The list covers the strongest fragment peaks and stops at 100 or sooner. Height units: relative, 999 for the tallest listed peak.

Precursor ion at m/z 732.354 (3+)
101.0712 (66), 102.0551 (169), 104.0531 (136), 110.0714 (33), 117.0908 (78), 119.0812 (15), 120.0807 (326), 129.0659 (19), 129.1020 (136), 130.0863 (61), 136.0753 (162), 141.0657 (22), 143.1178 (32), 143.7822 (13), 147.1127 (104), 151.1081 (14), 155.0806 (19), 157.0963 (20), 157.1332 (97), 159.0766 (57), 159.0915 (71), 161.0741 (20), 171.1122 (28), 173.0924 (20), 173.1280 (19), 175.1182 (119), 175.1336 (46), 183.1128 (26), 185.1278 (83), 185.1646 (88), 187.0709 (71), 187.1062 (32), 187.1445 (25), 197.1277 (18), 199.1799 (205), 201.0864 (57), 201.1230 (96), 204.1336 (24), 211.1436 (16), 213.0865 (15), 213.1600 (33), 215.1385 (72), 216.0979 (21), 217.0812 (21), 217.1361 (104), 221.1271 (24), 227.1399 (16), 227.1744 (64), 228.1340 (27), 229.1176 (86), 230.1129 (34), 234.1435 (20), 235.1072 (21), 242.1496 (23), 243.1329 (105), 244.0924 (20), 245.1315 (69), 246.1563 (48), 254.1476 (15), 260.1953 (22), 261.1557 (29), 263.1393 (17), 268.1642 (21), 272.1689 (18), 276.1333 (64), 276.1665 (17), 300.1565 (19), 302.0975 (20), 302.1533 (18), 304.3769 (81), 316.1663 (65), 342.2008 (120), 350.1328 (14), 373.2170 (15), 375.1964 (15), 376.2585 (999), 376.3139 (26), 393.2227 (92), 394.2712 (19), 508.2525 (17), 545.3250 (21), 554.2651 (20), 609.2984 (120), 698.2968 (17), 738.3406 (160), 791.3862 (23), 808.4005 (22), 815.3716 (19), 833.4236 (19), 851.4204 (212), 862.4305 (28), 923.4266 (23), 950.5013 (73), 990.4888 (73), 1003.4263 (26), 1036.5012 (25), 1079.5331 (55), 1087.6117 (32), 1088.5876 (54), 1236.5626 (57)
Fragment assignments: 175.1182 y1 +R, 246.1563 y2 +A, 393.2227 y3 +F, 508.2525 y4 +D, 609.2984 y5 +T, 738.3406 y6 +E, 851.4204 y7 +I, 950.5013 y8 +V, 1079.5331 y9 +E, 815.3716 b10, 1003.4263 b12 +GM, 833.4236 y7-H2O, 698.2968 b9-H2O, 161.0741 a2, 244.0924 internal GGE, 302.1533 internal GML, 342.2008 internal LEV, 102.0551 imm(E), 104.0531 imm(M), 120.0807 imm(F)
Best match: GMGGEAGGVVGMLEVIETDFAR
Probability: 0.99
Also possible: nothing close
Modified residues: none | Molecular formula: C93H151N25O32S2 | Theoretical neutral mass: 2194.0398 Da | Bond coverage: 11 of 21 | Residues the ladder does not order: G1-V10, G11-M12

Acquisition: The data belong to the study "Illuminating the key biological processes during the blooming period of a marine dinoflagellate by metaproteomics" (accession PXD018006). Taxon: Prorocentrum donghaiense. Sample conditions: material: cells (field phytoplankton); setting: coastal sea, dinoflagellate bloom area; extract: tryptic peptides, high-pH reversed-phase fraction. Enzyme: trypsin. MS/MS on Q Exactive HF, fragmentation by HCD.